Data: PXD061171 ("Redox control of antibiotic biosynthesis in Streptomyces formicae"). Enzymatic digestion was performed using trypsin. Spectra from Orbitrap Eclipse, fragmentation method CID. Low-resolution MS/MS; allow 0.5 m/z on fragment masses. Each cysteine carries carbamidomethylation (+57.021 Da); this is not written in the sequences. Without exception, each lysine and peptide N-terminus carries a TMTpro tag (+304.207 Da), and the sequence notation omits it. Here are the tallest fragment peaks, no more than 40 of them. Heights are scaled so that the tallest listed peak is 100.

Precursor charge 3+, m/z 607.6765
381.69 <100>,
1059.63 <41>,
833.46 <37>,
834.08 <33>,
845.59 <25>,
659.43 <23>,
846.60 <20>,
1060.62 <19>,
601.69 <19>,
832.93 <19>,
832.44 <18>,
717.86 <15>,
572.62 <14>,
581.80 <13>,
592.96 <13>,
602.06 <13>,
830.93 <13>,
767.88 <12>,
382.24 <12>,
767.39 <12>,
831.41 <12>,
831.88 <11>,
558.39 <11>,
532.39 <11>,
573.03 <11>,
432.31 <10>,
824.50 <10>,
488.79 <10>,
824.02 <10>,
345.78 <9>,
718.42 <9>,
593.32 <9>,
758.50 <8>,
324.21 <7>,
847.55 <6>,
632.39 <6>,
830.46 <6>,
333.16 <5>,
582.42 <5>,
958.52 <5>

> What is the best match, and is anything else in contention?
RGEDTISVTGNVLR (prob. 99%)

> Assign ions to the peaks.
  324.21 b3^2+
  381.69 b4^2+
  432.31 b5^2+
  488.79 b6^2+
  532.39 b7^2+
  558.39 y5
  573.03 b8-H2O^2+
  581.80 b8^2+
  602.06 prec-H2O^3+
  632.39 b9^2+
  659.43 y6
  717.86 b11^2+
  758.50 y7
  767.88 b12^2+
  824.02 b13^2+
  845.59 y8
  1059.63 y10
  1060.62 y10 isotope